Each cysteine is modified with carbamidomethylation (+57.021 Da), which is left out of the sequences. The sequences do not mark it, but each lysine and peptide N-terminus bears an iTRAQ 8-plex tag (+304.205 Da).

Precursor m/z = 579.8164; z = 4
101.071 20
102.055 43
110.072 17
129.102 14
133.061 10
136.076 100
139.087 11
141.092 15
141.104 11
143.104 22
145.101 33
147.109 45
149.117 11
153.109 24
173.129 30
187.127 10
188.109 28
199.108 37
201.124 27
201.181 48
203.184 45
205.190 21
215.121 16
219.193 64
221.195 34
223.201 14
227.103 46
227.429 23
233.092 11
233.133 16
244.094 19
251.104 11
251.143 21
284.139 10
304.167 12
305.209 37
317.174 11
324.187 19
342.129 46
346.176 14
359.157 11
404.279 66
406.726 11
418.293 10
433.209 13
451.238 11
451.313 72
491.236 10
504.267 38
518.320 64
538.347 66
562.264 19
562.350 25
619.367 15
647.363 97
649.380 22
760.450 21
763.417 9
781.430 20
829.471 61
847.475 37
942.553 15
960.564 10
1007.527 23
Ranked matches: {"VNELSLYSVPEDQSK": 0.99}
Modified residues: only the fixed ones
Molecular formula: C88[13C]14H166N24[15N]2O34
Monoisotopic mass: 2315.2470 Da
Bond coverage: 10 of 14
Observed mass: 2315.236 Da
Fragment assignments: 451.313 = y1, 538.347 = y2, 781.430 = y4, 1007.527 = y6, 504.267 = y6²⁺, 404.279 = b1, 518.320 = b2, 647.363 = b3, 760.450 = b4, 847.475 = b5, 960.564 = b6, 649.380 = y3-NH3, 763.417 = y4-H2O, 829.471 = b5-H2O, 942.553 = b6-H2O, 619.367 = a3, 199.108 = int(PE-CO), 227.103 = int(PE), 244.094 = int(NE), 342.129 = int(PED), 101.071 = Imm-Q, 102.055 = Imm-E, 136.076 = Imm-Y, 305.209 = intact tag

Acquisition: Sample species: Capra hircus. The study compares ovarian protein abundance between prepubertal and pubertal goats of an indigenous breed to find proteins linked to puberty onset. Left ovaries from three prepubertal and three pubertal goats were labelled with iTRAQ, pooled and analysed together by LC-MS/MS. Sample details: strain: Anhui white goat; material: ovary; itraq mix: prepubertal and pubertal ovaries. Protein cleavage by trypsin. The mass spectrometer used for acquisition was Q Exactive HF.